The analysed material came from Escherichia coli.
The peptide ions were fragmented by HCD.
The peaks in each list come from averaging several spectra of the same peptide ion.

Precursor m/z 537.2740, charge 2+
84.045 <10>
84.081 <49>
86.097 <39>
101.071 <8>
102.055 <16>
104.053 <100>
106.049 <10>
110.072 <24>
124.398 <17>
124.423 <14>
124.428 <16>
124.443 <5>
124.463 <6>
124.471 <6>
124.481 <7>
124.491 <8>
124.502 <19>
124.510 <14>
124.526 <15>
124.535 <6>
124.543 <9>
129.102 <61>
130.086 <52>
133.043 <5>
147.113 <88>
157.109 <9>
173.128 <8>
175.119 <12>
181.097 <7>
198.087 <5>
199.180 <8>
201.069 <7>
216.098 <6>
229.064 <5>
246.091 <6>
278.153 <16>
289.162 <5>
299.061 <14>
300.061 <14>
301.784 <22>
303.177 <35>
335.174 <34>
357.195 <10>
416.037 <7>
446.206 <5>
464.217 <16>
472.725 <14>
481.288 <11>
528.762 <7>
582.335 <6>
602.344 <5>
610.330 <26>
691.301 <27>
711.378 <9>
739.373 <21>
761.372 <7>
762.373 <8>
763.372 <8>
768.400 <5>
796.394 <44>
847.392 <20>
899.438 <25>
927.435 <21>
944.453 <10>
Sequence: RGPGLEEGMK (99%)
Mods: none
Ion assignments: y1 = 147.113; y2 = 278.153; y3 = 335.174; y4 = 464.217; y7 = 763.372; b5 = 481.288; b6 = 610.330; b7 = 739.373; b8 = 796.394; b9 = 927.435; y1-18 = 129.102; y1-17 = 130.086; y4-18 = 446.206; a6 = 582.335; a7 = 711.378; a8 = 768.400; a9 = 899.438; precursor-17^2 = 528.762; imm(E-18) = 84.045; imm(K-17) = 84.081; imm(L/I) = 86.097; imm(E) = 102.055; imm(M) = 104.053